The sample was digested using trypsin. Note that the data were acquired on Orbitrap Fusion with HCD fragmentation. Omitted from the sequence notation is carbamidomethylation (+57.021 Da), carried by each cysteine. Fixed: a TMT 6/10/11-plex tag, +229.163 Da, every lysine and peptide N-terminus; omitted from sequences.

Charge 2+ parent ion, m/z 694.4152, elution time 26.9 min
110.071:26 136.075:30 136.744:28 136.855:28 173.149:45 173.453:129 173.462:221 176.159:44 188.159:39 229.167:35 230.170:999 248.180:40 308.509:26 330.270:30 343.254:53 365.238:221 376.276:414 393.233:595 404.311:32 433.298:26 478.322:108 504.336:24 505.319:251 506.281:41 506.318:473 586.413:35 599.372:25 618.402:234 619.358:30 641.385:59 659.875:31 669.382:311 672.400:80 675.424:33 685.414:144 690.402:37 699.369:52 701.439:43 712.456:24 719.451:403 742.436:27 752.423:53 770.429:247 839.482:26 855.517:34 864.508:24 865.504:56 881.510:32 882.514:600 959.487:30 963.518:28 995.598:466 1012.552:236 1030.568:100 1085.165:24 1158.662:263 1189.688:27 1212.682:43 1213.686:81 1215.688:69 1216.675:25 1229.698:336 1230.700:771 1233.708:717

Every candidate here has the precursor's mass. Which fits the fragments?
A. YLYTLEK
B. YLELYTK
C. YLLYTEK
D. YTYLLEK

The peptide is YLYTLEK (A). A count of matched b and y ions gives 11 for A, 6 for B, 7 for C and 7 for D.

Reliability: 99%
Peak identities:
376.28 y1
505.32 y2
618.40 y3
719.45 y4
882.51 y5
995.60 y6
393.23 b1
506.32 b2
669.38 b3
770.43 b4
1012.55 b6
701.44 y4-H2O
864.51 y5-H2O
752.42 b4-H2O
865.50 b5-H2O
365.24 a1
478.32 a2
641.39 a3
742.44 a4
685.41 parent-H2O++
136.08 imm. Y
230.17 tag ion